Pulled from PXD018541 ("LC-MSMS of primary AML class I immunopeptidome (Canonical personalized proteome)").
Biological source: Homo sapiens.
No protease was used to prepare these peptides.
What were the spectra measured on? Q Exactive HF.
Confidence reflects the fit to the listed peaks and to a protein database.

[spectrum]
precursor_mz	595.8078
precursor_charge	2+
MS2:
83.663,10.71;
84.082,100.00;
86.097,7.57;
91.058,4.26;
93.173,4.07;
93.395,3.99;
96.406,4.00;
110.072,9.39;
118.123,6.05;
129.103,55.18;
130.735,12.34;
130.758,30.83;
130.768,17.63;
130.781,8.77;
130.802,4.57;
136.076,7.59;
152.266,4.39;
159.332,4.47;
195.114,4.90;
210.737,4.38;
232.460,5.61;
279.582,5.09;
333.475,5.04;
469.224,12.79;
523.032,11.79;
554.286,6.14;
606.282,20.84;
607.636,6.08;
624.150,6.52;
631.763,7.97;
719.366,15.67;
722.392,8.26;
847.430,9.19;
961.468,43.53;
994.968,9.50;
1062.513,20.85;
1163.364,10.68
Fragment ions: y3 469.224; y4 606.282; y5 719.366; y6 847.430; y7 961.468; y8 1062.513; b6 722.392; immonium K-NH3 84.082; immonium L/I 86.097; immonium H 110.072; immonium Y 136.076
Suggested sequence: KTNQLHRMY
ID confidence: firm, 99%
Could also be: n/a
Modified residues: none
Chemical formula: C51H83N17O14S
Mass error: -1.3 ppm
Share of listed intensity explained: 50%
Neutral mass: 1189.601 Da